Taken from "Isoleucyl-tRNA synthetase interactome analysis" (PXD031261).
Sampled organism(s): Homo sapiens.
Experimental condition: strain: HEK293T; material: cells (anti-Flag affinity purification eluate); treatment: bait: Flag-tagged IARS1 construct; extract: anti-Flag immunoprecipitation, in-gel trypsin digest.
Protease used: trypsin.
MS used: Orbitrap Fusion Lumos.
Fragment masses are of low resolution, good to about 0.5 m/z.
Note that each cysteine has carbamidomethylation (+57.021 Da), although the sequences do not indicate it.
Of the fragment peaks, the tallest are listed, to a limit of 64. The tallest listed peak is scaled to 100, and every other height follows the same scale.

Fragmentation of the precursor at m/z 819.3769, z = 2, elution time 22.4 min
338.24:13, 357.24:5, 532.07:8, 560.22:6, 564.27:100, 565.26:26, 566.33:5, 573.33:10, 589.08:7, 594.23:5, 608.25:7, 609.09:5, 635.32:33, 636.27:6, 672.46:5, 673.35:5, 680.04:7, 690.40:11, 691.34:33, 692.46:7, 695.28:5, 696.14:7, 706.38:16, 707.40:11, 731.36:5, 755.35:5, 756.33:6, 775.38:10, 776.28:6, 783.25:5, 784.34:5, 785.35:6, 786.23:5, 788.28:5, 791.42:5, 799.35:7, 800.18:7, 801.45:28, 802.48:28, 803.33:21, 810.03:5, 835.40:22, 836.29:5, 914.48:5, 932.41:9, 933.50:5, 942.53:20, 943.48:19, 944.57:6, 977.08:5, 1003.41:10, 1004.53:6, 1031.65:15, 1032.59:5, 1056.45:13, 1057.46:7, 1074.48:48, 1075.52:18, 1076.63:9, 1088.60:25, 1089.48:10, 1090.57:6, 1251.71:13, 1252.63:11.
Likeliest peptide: ASEVM[Dioxidation]GPVEAAPEYR
Confidence: 90%
Modified residues: dioxidation on M5; Precursor error: -0.6 ppm; Share of listed intensity explained: 54%; Taxon: Homo sapiens
Labelled peaks: {"y4": 564.27, "b11": 1074.48, "y5": 635.32, "y4 isotope": 565.26, "y10": 1088.60, "y7": 835.40, "b11 isotope": 1075.52, "y6": 706.38, "y9": 1031.65, "y11": 1251.71, "y2": 338.24, "b11-H2O": 1056.45, "y11 isotope": 1252.63, "y10 isotope": 1089.48, "b10": 1003.41, "b9": 932.41, "b11-H2O isotope": 1057.46, "y5 isotope": 636.27, "b10 isotope": 1004.53, "b8-H2O": 785.35, "y7 isotope": 836.29, "y9 isotope": 1032.59, "b9-H2O": 914.48, "b9 isotope": 933.50}